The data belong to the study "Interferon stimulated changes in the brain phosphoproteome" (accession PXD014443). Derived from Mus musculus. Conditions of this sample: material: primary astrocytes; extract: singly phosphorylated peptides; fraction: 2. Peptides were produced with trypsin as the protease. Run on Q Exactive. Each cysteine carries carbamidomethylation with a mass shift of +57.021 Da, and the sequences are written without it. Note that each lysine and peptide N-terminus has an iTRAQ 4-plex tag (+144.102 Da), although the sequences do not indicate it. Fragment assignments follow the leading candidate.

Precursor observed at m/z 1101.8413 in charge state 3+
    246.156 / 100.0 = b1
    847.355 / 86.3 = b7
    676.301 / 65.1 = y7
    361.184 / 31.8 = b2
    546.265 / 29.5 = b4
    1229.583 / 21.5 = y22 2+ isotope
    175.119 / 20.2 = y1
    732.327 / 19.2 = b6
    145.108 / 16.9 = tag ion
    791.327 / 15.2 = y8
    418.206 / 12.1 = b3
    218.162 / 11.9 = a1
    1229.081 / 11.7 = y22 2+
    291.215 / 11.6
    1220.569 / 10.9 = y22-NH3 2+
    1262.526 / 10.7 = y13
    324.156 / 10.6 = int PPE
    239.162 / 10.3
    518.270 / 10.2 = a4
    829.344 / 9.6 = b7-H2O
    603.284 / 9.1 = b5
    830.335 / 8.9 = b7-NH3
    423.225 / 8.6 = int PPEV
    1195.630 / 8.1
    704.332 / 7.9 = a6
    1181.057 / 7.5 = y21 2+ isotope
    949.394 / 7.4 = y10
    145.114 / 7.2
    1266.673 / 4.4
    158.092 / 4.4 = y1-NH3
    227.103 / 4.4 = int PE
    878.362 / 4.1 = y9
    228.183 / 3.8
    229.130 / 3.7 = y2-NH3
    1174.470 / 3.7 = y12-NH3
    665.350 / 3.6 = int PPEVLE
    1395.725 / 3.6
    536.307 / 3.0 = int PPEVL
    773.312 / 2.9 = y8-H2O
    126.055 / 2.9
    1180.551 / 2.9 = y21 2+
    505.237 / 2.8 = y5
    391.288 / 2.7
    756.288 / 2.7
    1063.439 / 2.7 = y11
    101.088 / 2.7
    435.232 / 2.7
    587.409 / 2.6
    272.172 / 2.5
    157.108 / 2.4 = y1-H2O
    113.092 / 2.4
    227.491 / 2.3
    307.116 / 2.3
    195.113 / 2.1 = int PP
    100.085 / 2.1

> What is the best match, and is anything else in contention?
TDGQGEDPPEVLEEEKAQNASDGNSGDAR
Posterior probability: 99%

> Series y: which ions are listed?
y1, y5, y7, y8, y9, y10, y11, y13, y21 and y22.

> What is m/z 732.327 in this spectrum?
m/z 732.327: b6, the first 6 residues (TDGQGE), charge 1+.

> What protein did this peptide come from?
Immunity-related GTPase family Q protein (Irgq, Q8VIM9), residues 329 to 357.

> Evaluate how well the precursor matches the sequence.
A theoretical m/z of 1101.8411 puts the error at +0.2 ppm.